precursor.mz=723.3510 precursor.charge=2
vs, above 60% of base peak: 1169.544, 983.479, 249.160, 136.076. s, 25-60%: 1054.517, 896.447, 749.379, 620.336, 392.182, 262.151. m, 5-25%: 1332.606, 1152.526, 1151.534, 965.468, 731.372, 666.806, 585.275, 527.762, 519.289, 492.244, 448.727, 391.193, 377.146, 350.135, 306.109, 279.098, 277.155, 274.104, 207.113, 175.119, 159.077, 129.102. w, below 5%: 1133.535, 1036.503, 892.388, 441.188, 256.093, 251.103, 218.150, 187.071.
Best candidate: LYDASFETKESR
Match confidence: confident
Mods: none
Formula: C63H96N16O23
Calculated mass: 1444.6834 Da
Cleavages seen: 11 of 11
Source protein: Destrin (DSTN, P60981)
Protein positions: 84-95
Observed mass: 1444.687 Da
Stretches of unproven order: none
Peak labels:
y1	175.119
y2	262.151
y3	391.193
y4	519.289
y5	620.336
y6	749.379
y7	896.447
y7^2+	448.727
y8	983.479
y8^2+	492.244
y9	1054.517
y9^2+	527.762
y10	1169.544
y10^2+	585.275
y11	1332.606
y11^2+	666.806
b2	277.155
b3	392.182
y6-H2O	731.372
y8-H2O	965.468
y9-H2O	1036.503
y10-H2O	1151.534
y10-NH3	1152.526
a2	249.160
int AS	159.077
int DA	187.071
int YD-CO	251.103
int DAS-H2O	256.093
int DAS	274.104
int YD	279.098
int YDA	350.135
immonium Y	136.076

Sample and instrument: This sample is of Homo sapiens origin. Conditions of this sample: clinical group: histologically normal; time: fetal; material: gut; extract: basic reversed-phase peptide fractionation; method: basic reversed-phase fractionation, LTQ Orbitrap Elite; fraction: 02. Acquired with HCD fragmentation.